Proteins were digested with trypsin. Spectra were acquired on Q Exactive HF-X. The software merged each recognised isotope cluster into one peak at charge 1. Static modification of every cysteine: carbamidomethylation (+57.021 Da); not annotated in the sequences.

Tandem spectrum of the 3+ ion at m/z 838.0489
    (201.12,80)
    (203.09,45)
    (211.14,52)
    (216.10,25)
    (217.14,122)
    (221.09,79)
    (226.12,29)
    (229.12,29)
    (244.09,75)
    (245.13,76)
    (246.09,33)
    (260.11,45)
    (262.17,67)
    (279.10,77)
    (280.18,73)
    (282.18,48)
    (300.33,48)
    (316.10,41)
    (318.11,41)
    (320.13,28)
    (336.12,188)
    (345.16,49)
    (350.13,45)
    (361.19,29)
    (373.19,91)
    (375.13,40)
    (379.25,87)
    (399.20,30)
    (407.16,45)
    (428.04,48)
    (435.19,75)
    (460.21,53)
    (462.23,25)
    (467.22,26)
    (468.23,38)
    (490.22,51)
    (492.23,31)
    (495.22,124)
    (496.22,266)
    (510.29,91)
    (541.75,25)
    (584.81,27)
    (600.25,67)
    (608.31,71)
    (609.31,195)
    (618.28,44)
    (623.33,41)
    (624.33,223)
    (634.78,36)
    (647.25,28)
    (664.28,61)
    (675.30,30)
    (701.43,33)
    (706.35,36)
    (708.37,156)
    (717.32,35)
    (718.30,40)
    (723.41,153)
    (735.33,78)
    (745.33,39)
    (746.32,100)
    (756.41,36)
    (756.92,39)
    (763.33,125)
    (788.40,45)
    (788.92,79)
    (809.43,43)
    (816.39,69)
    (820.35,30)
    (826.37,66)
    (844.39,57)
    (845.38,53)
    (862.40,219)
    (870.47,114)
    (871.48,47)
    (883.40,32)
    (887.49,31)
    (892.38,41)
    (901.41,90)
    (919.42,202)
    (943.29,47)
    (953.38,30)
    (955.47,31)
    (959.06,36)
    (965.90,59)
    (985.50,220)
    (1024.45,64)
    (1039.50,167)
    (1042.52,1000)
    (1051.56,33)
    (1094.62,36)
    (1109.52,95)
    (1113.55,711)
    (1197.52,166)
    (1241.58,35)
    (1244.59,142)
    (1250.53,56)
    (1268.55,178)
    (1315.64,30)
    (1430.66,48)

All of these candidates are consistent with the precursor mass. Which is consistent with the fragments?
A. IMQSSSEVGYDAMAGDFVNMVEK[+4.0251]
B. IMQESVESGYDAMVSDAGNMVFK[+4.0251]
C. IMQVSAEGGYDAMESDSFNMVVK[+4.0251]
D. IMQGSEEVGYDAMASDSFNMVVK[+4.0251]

Answer: A

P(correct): 99%
Annotated peaks: y(9)+ (1042.52), y(10)+ (1113.55), y(5)+ (624.33), y(8)+ (985.50), b(8)+ (862.40), b(9)+ (919.42), internal GYD (336.12), b(12)+ (1268.55), b(11)+ (1197.52), y(6)+ (723.41), y(11)+ (1244.59), b(7)+ (763.33), a(2)+ (217.14), y(7)+ (870.47), y(4)+ (510.29), b(3)+ (373.19), b(9)-H2O+ (901.41), y(3)+ (379.25), internal EV-CO (201.12), internal GY (221.09), internal YD (279.10), b(2)+ (245.13), internal VGYD (435.19), internal AGD (244.09), y(2)+ (280.18), y(2)-H2O+ (262.17), b(8)-H2O+ (844.39), b(12)-H2O+ (1250.53), b(8)-NH3+ (845.38), internal VNM (345.16), y(13)+ (1430.66), internal GYDA (407.16), internal AM (203.09), internal YDA (350.13), internal MQ (260.11), internal DAM (318.11), internal MAGD (375.13), b(7)-H2O+ (745.33), internal NM (246.09), internal FVNM (492.23), y(12)+ (1315.64), internal FVN (361.19), internal EV (229.12), internal GDF (320.13), internal QS (216.10)